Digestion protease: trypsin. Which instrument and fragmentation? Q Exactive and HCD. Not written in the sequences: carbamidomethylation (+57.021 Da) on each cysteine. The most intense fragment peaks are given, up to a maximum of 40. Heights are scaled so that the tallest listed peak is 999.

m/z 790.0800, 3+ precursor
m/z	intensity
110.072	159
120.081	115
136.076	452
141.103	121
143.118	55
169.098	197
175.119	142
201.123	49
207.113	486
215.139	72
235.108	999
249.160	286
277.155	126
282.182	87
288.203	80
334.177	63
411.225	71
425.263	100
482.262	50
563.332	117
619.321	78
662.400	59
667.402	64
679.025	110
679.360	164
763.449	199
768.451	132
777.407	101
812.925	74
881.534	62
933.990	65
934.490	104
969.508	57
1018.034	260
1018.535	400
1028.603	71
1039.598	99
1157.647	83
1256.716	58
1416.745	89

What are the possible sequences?
1) YAVPALEAHCVEFLTK[GG]HLR: 99%

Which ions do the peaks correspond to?
110.072 -> Imm-H, 120.081 -> Imm-F, 136.076 -> Imm-Y, 141.103 -> internal PA-28, 169.098 -> internal PA, 175.119 -> y(1), 207.113 -> a(2), 215.139 -> internal LT, 235.108 -> b(2), 282.182 -> internal PAL, 288.203 -> y(2), 334.177 -> b(3), 411.225 -> internal PALE, 425.263 -> y(3), 482.262 -> internal PALEA, 619.321 -> internal PALEAH, 667.402 -> y(4), 679.025 -> y(16)^3+, 679.360 -> y(16)^3+ isotope, 768.451 -> y(5), 777.407 -> y(11)^2+, 812.925 -> y(12)^2+, 881.534 -> y(6), 933.990 -> y(14)^2+, 934.490 -> b(9)-18, 969.508 -> y(15)^2+, 1018.034 -> y(16)^2+, 1018.535 -> y(16)^2+ isotope, 1028.603 -> y(7), 1157.647 -> y(8), 1256.716 -> y(9), 1416.745 -> y(10)